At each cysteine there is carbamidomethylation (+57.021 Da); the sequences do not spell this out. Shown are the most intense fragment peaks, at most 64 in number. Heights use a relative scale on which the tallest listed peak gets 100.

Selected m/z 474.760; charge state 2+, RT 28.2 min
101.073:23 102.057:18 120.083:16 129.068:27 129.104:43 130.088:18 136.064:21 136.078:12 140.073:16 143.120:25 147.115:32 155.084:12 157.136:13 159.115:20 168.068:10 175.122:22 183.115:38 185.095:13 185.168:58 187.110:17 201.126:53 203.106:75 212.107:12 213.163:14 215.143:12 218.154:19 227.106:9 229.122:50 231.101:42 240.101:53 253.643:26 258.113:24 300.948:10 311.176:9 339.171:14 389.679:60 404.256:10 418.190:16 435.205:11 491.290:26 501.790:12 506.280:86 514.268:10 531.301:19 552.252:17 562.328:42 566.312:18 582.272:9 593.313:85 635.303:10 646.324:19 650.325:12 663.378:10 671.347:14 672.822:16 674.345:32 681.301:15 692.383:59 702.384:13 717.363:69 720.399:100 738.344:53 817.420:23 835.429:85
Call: LDGTASGSLK (prob. 99%)
Formula: C39H69N11O16; Calculated mass: 947.4924 Da; Backbone bonds with an ion: 7 of 9; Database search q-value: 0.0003; Observed mass: 947.505 Da
Annotated peaks: 129.104 is y1-H2O, 130.088 is y1-NH3, 147.115 is y1, 201.126 is a2, 229.122 is b2, 404.256 is y4, 491.290 is y5, 562.328 is y6, 663.378 is y7, 702.384 is y8-H2O, 720.399 is y8, 817.420 is y9-H2O, 835.429 is y9

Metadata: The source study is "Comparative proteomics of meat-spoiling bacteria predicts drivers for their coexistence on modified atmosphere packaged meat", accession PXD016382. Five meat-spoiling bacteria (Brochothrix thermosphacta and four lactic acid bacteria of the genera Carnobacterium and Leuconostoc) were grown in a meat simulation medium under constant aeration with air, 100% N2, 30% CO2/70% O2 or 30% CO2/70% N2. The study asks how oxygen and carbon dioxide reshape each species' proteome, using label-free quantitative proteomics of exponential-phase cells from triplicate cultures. The sample: material: bacterial cells; medium: meat simulation medium; time: exponential growth phase. For digestion, trypsin was used. Note that the data were acquired on Q Exactive HF-X with HCD fragmentation.